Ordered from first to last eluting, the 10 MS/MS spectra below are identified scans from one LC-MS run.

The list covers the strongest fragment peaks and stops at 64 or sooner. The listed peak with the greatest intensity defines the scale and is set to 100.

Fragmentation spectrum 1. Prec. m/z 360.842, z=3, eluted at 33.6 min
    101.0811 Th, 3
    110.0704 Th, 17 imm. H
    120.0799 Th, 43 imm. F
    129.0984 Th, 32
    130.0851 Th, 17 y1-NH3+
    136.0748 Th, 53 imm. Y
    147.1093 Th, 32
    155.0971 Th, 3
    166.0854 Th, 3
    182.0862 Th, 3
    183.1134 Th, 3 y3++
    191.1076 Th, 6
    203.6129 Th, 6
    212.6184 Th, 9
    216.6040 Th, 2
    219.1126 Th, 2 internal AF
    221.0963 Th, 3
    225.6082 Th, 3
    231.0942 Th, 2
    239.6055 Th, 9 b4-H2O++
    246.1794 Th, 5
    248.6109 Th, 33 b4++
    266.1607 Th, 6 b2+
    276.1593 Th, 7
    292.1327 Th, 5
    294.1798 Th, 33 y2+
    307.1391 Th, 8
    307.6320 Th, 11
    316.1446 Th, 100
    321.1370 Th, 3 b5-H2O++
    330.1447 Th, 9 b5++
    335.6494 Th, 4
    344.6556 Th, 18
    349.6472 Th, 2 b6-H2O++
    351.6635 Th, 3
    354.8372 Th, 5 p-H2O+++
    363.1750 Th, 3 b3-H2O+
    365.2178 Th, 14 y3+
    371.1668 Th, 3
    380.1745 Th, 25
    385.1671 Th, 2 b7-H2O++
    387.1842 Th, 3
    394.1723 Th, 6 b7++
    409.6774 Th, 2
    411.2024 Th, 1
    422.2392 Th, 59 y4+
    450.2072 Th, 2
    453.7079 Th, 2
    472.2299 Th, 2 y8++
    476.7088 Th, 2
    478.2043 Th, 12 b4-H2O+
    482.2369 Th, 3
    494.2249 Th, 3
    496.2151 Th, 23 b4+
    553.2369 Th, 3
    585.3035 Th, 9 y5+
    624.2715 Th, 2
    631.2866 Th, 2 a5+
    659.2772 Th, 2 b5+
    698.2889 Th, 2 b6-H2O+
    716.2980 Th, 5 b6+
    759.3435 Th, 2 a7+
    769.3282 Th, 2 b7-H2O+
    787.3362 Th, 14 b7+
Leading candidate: HKDDYGAFK, probability 99%
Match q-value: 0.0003
Order not fixed by the main ion series: F8-K9

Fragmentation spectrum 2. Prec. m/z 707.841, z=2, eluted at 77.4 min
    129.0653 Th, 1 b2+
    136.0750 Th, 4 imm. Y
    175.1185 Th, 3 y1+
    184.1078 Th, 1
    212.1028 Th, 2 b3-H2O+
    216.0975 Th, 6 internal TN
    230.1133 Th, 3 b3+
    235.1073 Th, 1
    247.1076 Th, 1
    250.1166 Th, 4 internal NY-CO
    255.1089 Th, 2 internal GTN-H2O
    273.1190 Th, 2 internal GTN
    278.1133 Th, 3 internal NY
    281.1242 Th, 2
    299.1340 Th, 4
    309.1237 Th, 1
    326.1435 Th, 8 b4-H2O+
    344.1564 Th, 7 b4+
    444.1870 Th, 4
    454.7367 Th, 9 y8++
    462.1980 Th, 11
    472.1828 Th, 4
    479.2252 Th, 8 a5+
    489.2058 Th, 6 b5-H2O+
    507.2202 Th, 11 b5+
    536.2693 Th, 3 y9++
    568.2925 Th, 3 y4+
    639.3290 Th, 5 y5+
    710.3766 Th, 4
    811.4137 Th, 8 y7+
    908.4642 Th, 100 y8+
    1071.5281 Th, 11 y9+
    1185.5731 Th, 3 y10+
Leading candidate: AGTNYPTAAVMYR, probability 99%
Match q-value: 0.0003
Order not fixed by the main ion series: A1-G2, T7-A8, V10-Y12

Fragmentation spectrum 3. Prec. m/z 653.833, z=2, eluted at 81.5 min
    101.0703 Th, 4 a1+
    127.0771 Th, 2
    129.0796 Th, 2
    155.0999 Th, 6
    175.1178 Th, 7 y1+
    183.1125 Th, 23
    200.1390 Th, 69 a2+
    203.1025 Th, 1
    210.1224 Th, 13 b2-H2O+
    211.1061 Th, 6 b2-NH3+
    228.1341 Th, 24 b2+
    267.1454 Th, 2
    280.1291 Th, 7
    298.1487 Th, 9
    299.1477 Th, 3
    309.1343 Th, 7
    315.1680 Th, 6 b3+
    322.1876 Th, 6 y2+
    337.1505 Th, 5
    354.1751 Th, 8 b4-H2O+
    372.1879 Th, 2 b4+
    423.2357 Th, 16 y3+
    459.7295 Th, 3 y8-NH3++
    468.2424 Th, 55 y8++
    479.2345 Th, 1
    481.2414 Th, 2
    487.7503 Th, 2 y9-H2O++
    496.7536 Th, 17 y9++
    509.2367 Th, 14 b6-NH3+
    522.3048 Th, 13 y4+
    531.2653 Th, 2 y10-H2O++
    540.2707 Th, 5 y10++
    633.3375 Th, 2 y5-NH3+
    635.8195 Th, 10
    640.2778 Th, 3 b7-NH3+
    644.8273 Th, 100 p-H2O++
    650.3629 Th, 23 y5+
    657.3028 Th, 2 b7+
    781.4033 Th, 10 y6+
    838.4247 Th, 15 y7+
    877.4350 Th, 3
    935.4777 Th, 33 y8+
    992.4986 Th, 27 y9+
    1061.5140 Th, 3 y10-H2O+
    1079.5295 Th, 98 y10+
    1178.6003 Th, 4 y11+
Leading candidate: QVSGPGMQVTFR, probability 99%
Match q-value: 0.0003
Order not fixed by the main ion series: none

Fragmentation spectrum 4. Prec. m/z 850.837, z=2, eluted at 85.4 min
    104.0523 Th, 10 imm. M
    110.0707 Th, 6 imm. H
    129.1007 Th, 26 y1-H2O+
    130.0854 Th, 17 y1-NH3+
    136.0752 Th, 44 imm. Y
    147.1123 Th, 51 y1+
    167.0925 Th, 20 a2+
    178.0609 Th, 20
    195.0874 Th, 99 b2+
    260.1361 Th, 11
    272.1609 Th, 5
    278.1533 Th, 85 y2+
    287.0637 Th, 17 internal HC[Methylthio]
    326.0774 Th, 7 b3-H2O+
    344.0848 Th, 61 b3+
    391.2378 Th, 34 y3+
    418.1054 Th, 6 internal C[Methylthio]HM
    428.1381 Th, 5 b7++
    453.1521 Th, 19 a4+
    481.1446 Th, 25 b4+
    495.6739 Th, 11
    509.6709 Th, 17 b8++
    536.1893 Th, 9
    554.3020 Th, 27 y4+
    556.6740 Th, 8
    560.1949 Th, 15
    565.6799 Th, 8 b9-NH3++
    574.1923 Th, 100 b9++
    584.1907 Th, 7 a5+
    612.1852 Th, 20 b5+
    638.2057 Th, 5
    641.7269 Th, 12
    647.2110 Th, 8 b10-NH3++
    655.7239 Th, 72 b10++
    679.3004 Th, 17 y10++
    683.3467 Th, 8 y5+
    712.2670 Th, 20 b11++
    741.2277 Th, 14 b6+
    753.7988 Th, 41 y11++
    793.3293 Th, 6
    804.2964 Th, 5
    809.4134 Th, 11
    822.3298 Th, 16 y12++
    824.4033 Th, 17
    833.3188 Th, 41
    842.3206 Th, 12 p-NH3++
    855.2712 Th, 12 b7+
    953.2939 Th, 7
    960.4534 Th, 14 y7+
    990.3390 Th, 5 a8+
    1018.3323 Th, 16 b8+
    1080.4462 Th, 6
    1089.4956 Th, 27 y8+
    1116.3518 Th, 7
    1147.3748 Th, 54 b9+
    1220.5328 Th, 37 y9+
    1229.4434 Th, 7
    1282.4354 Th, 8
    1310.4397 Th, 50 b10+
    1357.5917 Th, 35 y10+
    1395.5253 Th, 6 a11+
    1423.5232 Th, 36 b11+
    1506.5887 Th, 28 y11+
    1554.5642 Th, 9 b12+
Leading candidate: GHC[Methylthio]HMENYEYLMK, probability 99%
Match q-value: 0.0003
Order not fixed by the main ion series: none

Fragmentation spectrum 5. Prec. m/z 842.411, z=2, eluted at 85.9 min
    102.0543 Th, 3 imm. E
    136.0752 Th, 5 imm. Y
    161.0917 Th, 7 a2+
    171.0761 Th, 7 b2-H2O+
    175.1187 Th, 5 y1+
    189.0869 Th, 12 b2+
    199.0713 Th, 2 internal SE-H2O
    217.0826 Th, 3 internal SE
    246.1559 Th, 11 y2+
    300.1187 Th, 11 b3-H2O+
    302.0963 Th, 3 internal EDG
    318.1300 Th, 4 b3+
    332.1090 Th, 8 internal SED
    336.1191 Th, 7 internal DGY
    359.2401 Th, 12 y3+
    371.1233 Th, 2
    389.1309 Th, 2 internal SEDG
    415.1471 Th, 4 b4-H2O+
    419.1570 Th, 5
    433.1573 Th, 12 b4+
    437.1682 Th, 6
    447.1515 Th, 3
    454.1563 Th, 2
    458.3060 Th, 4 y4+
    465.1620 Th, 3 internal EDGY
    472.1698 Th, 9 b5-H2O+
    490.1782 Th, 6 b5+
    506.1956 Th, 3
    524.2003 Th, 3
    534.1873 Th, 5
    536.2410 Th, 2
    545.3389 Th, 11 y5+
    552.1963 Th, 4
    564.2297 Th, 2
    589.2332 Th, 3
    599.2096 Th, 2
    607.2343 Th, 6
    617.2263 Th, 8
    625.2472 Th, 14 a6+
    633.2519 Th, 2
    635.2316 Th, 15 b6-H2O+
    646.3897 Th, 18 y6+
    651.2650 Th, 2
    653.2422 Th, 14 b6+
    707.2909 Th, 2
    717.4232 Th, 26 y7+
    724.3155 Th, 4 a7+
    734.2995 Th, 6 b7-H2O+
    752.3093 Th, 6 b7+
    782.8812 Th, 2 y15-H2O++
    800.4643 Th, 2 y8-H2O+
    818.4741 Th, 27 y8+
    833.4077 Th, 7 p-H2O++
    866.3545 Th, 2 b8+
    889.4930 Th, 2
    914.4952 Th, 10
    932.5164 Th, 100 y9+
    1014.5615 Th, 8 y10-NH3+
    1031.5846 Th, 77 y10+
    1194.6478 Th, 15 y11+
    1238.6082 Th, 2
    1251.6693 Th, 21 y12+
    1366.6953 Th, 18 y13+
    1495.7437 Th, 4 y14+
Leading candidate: TSEDGYVNTATSVIAR, probability 99%
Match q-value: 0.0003
Order not fixed by the main ion series: T1-S2

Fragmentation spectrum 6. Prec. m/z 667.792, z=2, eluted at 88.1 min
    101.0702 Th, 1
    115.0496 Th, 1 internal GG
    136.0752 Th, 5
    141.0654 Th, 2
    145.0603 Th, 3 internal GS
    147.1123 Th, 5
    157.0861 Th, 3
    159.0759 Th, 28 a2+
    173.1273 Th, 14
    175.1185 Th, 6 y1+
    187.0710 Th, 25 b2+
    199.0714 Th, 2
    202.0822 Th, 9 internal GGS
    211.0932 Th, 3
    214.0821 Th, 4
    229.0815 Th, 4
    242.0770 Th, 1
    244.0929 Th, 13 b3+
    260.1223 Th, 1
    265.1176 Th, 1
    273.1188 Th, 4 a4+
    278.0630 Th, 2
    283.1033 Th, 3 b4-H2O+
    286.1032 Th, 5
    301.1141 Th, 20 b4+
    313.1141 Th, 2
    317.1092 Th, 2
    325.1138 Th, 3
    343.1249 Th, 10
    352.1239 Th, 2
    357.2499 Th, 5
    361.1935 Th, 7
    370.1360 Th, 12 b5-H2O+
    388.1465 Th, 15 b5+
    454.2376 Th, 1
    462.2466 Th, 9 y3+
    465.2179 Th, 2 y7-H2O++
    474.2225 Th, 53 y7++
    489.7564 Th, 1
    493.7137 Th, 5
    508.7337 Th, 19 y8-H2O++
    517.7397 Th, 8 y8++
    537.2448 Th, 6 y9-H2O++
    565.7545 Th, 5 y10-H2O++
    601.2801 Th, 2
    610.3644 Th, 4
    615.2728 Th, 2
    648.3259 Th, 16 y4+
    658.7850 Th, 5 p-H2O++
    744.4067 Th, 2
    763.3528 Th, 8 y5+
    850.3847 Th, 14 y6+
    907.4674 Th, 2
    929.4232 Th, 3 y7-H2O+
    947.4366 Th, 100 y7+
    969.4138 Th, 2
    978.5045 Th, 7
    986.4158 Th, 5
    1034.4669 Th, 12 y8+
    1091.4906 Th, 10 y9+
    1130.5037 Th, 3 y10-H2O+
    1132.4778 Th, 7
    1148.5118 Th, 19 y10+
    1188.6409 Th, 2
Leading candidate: DAGGSPSDWTWR, probability 99%
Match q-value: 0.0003
Order not fixed by the main ion series: D1-A2, T10-W11

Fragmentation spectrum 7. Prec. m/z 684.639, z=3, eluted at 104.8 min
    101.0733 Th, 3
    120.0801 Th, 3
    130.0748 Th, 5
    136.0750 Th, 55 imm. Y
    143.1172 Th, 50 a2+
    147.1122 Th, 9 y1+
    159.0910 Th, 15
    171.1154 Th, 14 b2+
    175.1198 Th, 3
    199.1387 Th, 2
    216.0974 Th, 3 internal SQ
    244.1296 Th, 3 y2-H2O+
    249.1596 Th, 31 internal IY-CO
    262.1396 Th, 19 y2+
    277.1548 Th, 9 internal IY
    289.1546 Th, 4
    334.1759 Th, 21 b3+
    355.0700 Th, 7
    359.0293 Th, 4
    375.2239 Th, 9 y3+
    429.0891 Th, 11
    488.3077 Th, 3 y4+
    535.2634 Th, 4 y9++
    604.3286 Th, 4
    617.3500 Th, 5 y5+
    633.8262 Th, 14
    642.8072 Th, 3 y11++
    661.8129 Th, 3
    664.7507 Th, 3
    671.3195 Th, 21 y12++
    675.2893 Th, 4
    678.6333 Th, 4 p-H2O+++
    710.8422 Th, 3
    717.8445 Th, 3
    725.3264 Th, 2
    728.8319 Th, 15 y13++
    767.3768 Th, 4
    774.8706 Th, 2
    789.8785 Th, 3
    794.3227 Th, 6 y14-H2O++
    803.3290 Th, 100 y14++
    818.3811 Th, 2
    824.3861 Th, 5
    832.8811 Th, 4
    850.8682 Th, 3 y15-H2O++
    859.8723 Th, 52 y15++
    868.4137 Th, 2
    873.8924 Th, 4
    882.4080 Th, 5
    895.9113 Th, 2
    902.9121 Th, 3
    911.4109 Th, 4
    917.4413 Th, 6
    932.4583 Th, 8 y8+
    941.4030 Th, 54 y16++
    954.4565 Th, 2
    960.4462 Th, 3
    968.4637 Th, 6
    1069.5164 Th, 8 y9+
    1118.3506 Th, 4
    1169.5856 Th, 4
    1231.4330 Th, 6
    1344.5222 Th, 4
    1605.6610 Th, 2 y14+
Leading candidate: GIYIC[Methylthio]DGSQHEADEIIDK, probability 99%
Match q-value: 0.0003
Order not fixed by the main ion series: G1-I2, S8-Q9, E11-D13

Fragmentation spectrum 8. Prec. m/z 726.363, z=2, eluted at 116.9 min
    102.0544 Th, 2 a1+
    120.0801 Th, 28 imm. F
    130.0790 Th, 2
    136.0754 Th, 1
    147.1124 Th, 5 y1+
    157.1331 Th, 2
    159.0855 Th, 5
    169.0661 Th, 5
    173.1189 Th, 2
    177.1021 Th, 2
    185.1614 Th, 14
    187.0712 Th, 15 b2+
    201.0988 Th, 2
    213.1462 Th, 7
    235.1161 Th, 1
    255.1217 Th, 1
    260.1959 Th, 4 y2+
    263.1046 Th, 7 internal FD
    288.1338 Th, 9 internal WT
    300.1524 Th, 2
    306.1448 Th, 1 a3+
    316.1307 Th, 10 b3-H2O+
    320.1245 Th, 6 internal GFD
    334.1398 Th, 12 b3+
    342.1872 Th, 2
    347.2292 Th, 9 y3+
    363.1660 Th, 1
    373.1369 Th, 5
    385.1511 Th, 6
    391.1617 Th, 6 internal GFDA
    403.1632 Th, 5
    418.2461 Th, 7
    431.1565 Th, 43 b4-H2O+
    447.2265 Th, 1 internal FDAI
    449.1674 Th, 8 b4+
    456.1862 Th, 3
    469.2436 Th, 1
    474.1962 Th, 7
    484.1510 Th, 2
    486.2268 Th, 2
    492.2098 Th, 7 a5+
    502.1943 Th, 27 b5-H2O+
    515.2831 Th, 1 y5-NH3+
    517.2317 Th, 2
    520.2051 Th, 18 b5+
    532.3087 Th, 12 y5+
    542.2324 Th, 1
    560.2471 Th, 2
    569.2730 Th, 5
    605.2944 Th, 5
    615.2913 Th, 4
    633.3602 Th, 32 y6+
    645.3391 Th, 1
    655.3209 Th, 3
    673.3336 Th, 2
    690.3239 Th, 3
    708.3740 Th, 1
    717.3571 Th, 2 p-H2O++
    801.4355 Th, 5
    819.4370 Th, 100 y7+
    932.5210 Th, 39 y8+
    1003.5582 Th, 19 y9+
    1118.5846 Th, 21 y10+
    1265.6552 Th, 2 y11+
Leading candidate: EGFDAIWTNASLK, probability 99%
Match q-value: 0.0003
Order not fixed by the main ion series: E1-G2, N9-A10

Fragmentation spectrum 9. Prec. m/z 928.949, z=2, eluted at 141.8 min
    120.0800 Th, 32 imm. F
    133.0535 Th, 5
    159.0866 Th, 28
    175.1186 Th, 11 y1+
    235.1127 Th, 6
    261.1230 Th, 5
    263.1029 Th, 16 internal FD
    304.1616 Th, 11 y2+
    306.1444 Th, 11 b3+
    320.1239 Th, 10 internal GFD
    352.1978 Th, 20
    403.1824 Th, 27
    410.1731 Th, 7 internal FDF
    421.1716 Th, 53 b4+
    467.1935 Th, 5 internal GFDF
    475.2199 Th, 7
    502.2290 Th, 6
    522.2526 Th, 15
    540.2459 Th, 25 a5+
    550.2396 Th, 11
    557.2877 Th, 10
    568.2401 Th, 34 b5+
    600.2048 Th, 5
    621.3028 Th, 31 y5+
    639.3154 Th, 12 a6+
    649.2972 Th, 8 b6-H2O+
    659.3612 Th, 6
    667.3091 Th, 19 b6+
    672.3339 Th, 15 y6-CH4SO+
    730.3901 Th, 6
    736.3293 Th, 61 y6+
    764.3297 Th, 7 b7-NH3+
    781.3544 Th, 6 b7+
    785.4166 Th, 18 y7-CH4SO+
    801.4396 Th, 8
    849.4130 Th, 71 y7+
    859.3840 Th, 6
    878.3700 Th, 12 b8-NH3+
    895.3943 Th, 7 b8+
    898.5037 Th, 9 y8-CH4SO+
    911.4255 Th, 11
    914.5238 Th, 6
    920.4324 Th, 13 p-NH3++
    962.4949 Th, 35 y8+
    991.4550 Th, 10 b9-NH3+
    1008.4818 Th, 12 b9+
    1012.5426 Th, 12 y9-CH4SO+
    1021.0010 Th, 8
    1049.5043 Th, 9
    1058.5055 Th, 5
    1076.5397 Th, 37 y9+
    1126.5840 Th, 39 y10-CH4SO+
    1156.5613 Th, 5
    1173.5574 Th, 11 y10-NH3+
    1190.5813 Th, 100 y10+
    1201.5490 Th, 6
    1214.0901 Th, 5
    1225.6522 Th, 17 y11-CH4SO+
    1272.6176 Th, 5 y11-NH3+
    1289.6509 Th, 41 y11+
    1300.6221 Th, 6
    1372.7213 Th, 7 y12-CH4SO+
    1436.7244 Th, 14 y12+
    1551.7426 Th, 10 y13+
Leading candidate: TGFDFVNNLIDAM[Oxidation]VER, probability 99%
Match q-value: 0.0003
Order not fixed by the main ion series: T1-F3, A12-V14

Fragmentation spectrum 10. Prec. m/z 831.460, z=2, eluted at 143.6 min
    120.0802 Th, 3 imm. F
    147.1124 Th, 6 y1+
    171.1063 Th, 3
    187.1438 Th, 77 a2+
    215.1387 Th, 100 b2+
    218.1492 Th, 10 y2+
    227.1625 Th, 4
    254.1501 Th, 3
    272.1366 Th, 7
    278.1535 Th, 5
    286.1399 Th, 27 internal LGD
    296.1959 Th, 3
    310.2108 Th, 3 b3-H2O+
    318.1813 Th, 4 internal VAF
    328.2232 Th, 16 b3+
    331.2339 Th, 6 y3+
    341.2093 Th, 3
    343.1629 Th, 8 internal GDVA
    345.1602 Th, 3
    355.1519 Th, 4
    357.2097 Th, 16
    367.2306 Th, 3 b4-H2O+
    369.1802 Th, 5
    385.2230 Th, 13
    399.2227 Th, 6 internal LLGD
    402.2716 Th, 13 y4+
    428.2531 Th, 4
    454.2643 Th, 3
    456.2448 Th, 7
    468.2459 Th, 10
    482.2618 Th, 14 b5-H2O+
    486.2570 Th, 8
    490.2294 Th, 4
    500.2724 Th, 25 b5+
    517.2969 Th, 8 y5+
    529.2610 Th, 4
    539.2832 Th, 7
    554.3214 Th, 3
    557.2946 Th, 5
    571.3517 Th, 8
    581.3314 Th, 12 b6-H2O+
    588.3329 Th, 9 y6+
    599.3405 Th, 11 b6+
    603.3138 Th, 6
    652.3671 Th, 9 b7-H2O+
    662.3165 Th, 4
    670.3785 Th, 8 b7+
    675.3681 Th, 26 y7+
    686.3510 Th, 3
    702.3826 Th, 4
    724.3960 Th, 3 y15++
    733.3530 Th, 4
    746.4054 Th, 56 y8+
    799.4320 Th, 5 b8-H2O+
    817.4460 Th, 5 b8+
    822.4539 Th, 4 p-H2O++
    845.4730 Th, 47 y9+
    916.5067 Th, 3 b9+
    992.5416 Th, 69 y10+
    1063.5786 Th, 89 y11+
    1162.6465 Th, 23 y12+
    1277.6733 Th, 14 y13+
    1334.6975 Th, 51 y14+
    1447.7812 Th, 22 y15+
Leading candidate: TLLGDVAFVASADALAK, probability 99%
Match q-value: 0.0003
Order not fixed by the main ion series: T1-L2

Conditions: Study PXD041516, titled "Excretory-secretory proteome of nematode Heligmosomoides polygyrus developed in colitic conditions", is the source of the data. The sample under study is from Heligmosomoides polygyrus bakeri. L4 larvae collected 6 days post infection, cultured in vitro by sex; excretory-secretory proteins trypsin digested; LC-MS/MS on LTQ Orbitrap Elite (HCD); Mascot search against NCBInr Nematoda. Experimental condition: material: excretory-secretory products; time: L4 stage (6 days post infection). Peptides were produced with trypsin as the protease. MS/MS acquired on LTQ Orbitrap Elite.